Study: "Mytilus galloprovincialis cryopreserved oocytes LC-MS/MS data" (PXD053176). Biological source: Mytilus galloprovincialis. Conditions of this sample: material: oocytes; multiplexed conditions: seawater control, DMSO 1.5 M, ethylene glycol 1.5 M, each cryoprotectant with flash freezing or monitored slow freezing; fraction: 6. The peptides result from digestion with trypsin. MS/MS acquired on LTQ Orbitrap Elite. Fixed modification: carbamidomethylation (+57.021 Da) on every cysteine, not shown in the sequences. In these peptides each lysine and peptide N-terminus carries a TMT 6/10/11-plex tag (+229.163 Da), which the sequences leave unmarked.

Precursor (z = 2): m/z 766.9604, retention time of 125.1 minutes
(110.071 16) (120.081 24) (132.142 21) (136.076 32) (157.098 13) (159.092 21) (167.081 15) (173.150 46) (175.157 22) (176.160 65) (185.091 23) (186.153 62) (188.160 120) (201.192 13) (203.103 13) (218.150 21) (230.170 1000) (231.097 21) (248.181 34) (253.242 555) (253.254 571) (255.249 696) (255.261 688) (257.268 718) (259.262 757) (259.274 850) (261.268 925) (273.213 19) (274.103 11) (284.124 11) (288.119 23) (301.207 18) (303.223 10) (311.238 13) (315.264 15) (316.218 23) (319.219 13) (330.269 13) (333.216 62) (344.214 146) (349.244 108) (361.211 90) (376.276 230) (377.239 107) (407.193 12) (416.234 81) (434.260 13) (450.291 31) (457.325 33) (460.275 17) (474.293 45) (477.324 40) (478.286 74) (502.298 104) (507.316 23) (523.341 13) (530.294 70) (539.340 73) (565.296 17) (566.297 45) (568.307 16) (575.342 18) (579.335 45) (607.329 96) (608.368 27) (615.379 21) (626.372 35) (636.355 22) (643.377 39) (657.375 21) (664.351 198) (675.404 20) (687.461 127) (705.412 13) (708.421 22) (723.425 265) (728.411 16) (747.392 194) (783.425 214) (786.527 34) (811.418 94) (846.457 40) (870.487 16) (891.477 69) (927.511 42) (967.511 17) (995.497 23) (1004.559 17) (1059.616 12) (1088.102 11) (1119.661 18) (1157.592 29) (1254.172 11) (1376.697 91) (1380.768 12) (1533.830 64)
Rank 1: MLTGDVPLTK
Estimated confidence: fairly high, 90%
Modified residues: only the fixed ones
Monoisotopic mass: 1531.9049 Da
Mass error: +0.8 ppm
Matched intensity: 17%
Bonds covered: 7 of 9
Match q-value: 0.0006
Protein: ATP-binding cassette, subfamily A (ABC1), member 3 (MGAL_10B056022, A0A8B6BL19)
Protein positions: 1479-1488
Protein's organism: Mytilus galloprovincialis
Observed mass: 1531.906 Da
Fragment assignments: 230.170 is tag ion, 333.216 is a1+, 361.211 is b1+, 376.276 is y1+, 474.293 is b2+, 477.324 is y2+, 575.342 is b3+, 687.461 is y4+, 747.392 is b5+, 786.527 is y5+, 846.457 is b6+, 1059.616 is y8+
Probably co-isolated: FTEGFPSYK (2+, m/z 767.42): 478.286 is b2+, 539.340 is y2+, 607.329 is b3+, 626.372 is y3+, 664.351 is b4+, 723.425 is y4+, 811.418 is b5+, 870.487 is y5+, 927.511 is y6+, 995.497 is b7+